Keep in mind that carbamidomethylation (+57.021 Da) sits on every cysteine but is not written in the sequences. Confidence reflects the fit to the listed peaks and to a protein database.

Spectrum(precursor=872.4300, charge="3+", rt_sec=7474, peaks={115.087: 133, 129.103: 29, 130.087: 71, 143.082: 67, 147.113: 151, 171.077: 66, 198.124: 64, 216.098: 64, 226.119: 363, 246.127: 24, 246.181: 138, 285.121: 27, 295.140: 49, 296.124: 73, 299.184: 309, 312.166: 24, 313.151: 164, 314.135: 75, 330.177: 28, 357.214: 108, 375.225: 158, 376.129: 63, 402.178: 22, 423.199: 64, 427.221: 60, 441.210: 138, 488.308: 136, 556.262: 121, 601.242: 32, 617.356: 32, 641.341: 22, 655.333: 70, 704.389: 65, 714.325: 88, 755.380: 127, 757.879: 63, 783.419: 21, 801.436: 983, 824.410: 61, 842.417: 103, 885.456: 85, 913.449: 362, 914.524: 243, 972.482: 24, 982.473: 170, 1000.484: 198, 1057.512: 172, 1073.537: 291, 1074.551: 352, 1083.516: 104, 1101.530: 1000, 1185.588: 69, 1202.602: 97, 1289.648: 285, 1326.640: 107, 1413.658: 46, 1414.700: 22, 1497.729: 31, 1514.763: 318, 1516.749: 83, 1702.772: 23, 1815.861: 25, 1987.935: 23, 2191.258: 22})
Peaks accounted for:
147.113	y1
246.181	y2
375.225	y3
488.308	y4
617.356	y5
704.389	y6
801.436	y7
914.524	y8
1074.551	y9
1202.602	y10
1289.648	y11
1514.763	y13
757.879	y13++
143.082	b1
299.184	b2
641.341	b6
755.380	b7
842.417	b8
913.449	b9
1000.484	b10
1101.530	b11
1326.640	b13
1413.658	b14
129.103	y1-H2O
130.087	y1-NH3
357.214	y3-H2O
783.419	y7-H2O
1057.512	y9-NH3
1185.588	y10-NH3
1497.729	y13-NH3
312.166	b6-H2O++
824.410	b8-H2O
982.473	b10-H2O
1083.516	b11-H2O
115.087	a1
885.456	a9
972.482	a10
1073.537	a11
198.124	internal PQ-CO
216.098	internal QS
226.119	internal PQ
295.140	internal PQS-H2O
296.124	internal PSE-H2O
313.151	internal PQS
314.135	internal PSE
376.129	internal SQC
427.221	internal LPSE
441.210	internal PQSQ
556.262	internal PSEIE
601.242	internal PQSQC
655.333	internal PSEIEV
714.325	internal PQSQCL
Proposed sequence: [Carbamyl]-VRPSTGNSASTPQSQCLPSEIEVK - almost certain
Mods: carbamylation on the N-terminus
Elemental formula: C107H179N33O41S
Intensity explained: 95%
From protein: Anaphase-promoting complex subunit 7 (ANAPC7, Q9UJX3)
Species: Homo sapiens
Precursor neutral mass: 2614.268 Da

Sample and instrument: The analysed material came from Homo sapiens. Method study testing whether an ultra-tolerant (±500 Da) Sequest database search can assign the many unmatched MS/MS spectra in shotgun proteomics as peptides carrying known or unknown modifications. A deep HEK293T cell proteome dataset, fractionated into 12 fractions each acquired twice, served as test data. Sample conditions: strain: HEK293T; material: cells; method: Q Exactive, data-dependent MS/MS. The proteins underwent trypsin digestion. The fragments were produced by HCD.